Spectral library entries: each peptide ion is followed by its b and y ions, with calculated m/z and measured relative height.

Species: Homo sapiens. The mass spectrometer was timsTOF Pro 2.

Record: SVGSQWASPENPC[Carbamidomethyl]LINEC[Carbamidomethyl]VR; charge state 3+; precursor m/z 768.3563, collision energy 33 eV
339.155 37 y(5)^2
434.218 84 y(3)
459.220 44 b(5)
563.261 76 y(4)
580.781 57 y(9)^2
645.299 100 b(6)
677.304 96 y(5)
803.368 18 b(8)
900.421 53 b(9)
903.472 43 y(7)
922.925 46 y(15)^2
1063.502 16 y(8)
1143.506 34 b(11)
1160.555 15 y(9)

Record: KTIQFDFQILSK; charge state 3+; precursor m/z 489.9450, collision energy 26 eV
234.145 48 y(2)
343.234 32 b(3)
347.229 17 y(3)
460.313 100 y(4)
471.293 39 b(4)
499.271 28 y(8)^2
561.303 40 b(9)^2
588.372 10 y(5)
618.361 8 b(5)
733.388 52 b(6)
735.440 18 y(6)
850.467 22 y(7)
997.535 21 y(8)
1008.515 8 b(8)

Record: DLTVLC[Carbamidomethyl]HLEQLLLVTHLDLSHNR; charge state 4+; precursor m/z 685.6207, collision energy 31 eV
496.257 19 y(8)^2
513.253 45 y(4)
541.271 32 b(9)^2
546.781 26 y(9)^2
596.315 39 y(10)^2
652.857 8 y(11)^2
709.399 9 y(12)^2
741.364 26 y(6)
765.941 70 y(13)^2
829.970 100 y(14)^2
839.408 35 b(7)
854.448 26 y(7)
943.514 17 b(16)^2
951.034 29 y(16)^2
1019.563 42 y(17)^2
1092.554 11 y(9)
1209.593 8 b(10)

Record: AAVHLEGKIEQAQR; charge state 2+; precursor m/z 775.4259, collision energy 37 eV
175.119 100 y(1)
242.150 36 b(3)
303.178 78 y(2)
379.209 59 b(4)
492.293 77 b(5)
502.273 64 y(4)
621.336 85 b(6)
631.316 63 y(5)
678.357 47 b(7)
744.400 73 y(6)
806.452 22 b(8)
929.516 43 y(8)
1048.579 11 b(10)
1058.559 23 y(9)
1171.643 24 y(10)
1176.637 11 b(11)
1247.674 22 b(12)
1375.733 82 b(13)

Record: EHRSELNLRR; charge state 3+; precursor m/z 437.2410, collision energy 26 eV
222.656 37 y(3)^2
267.109 11 b(2)
320.146 35 b(5)^2
331.220 23 y(2)
336.219 74 y(5)^2
400.741 20 y(6)^2
423.210 5 b(3)
433.709 35 b(7)^2
444.257 100 y(7)^2
444.304 26 y(3)
510.242 35 b(4)
522.307 25 y(8)^2
558.347 15 y(4)
568.302 32 b(9)^2
590.837 11 y(9)^2
639.284 49 b(5)
671.431 9 y(5)
752.369 9 b(6)
866.411 8 b(7)
979.496 13 b(8)

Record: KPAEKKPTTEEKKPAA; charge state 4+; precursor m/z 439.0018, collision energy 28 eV
258.145 74 y(3)
277.668 32 b(5)^2
297.192 75 b(3)
386.240 52 y(4)
426.235 47 b(4)
554.330 11 b(5)
620.333 14 b(11)^2
748.428 13 b(13)^2
772.420 14 y(7)
873.468 62 y(8)
981.573 26 b(9)
1071.568 100 y(10)

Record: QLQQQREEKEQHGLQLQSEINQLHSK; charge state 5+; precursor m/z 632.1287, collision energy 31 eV
371.204 100 y(3)
420.240 51 y(7)^2
484.288 45 y(4)
528.278 18 y(9)^2
612.346 21 y(5)
626.326 22 b(5)
726.389 61 y(6)
839.473 34 y(7)
866.940 8 b(14)^2
911.469 22 b(7)
930.969 9 b(15)^2
968.516 56 y(8)
987.511 40 b(16)^2
1040.512 33 b(8)
1051.541 29 b(17)^2
1055.548 53 y(9)
1183.607 18 y(10)
1273.141 9 b(21)^2
1296.691 52 y(11)

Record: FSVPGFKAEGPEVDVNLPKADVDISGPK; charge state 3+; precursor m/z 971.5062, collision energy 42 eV
388.219 28 y(4)
488.250 31 b(5)
501.303 32 y(5)
563.809 19 y(11)^2
620.351 44 y(12)^2
635.319 9 b(6)
673.343 22 b(13)^2
715.398 22 y(7)
726.906 19 y(14)^2
730.856 39 b(14)^2
833.954 100 y(16)^2
834.451 10 b(8)
837.412 50 b(16)^2
893.954 59 b(17)^2
898.475 25 y(17)^2
901.463 8 y(9)
963.493 8 b(9)
975.513 32 y(19)^2
1020.515 10 b(10)
1040.034 8 y(20)^2
1042.047 38 b(20)^2
1075.552 45 y(21)^2
1099.560 55 b(21)^2
1126.610 8 y(11)
1139.600 58 y(22)^2
1290.171 40 y(25)^2
1345.679 22 b(13)
1353.737 28 y(13)
1460.706 23 b(14)
1567.833 8 y(15)

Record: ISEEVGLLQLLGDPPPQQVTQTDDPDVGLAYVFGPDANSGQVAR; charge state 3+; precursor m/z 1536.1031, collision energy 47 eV
617.337 100 y(6)
841.467 82 b(8)
1017.008 32 y(20)^2
1071.518 37 y(11)
1074.521 30 y(21)^2
1182.559 69 y(23)^2
1218.586 37 y(12)
1252.715 17 b(12)
1297.112 48 y(25)^2
1317.655 31 y(13)
1367.742 18 b(13)
1480.718 38 y(14)
1620.284 18 y(31)^2

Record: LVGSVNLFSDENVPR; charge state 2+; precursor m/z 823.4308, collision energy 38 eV
213.160 34 b(2)
270.181 27 b(3)
272.172 62 y(2)
357.213 31 b(4)
371.240 47 y(3)
456.282 25 b(5)
485.283 19 y(4)
570.325 12 b(6)
614.326 55 y(5)
683.409 13 b(7)
729.353 28 y(6)
816.385 30 y(7)
830.477 7 b(8)
963.453 100 y(8)
1032.536 6 b(10)
1076.537 23 y(9)
1190.580 37 y(10)
1289.648 6 y(11)
1374.690 23 b(13)
1376.680 22 y(12)
1433.702 31 y(13)

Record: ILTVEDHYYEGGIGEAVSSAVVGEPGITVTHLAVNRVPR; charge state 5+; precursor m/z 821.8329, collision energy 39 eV
328.223 90 b(3)
486.245 45 b(8)^2
531.320 76 y(9)^2
556.334 71 b(5)
581.844 67 y(10)^2
631.378 56 y(11)^2
632.298 40 b(10)^2
641.384 49 y(5)
660.809 96 b(11)^2
681.902 54 y(12)^2
689.320 36 b(12)^2
738.444 100 y(13)^2
766.955 33 y(14)^2
774.372 82 b(14)^2
808.420 38 b(7)
815.481 87 y(15)^2
838.894 29 b(15)^2
874.412 57 b(16)^2
908.513 24 y(17)^2
923.947 58 b(17)^2
924.574 15 y(8)
958.047 98 y(18)^2
1007.581 77 y(19)^2
1043.100 33 y(20)^2
1046.497 40 b(20)^2
1086.616 64 y(21)^2
1096.031 29 b(21)^2
1130.132 58 y(22)^2
1134.547 27 b(9)
1263.589 52 b(10)
1377.632 27 b(12)
1490.716 35 b(13)
1676.780 32 b(15)

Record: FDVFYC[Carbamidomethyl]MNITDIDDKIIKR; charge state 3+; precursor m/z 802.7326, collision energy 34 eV
263.103 57 b(2)
303.214 93 y(2)
329.242 26 y(5)^2
362.171 70 b(3)
416.298 62 y(3)
500.811 70 y(8)^2
509.239 53 b(4)
529.382 24 y(4)
558.325 40 y(9)^2
608.848 38 y(10)^2
657.477 61 y(5)
665.390 54 y(11)^2
672.303 70 b(5)
722.412 51 y(12)^2
772.504 44 y(6)
787.932 26 y(13)^2
832.333 22 b(6)
867.948 90 y(14)^2
887.531 24 y(7)
949.479 100 y(15)^2
1000.615 24 y(8)
1023.013 32 y(16)^2
1072.548 39 y(17)^2
1115.642 25 y(9)
1130.061 57 y(18)^2
1216.690 44 y(10)

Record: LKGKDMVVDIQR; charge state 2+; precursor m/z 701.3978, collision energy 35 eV
242.186 38 b(2)
416.262 57 y(3)
427.303 17 b(4)
531.289 91 y(4)
542.330 33 b(5)
630.357 55 y(5)
673.370 14 b(6)
729.425 61 y(6)
772.439 36 b(7)
860.466 71 y(7)
871.507 14 b(8)
975.493 100 y(8)
986.534 29 b(9)
1103.588 36 y(9)
1160.609 68 y(10)

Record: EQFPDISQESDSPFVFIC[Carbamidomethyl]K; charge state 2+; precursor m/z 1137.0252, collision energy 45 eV
307.143 52 y(2)
405.177 58 b(3)
420.228 100 y(3)
567.296 63 y(4)
730.341 14 b(6)
1074.474 28 b(9)
1199.577 35 y(10)
1276.533 14 b(11)
1456.678 33 y(12)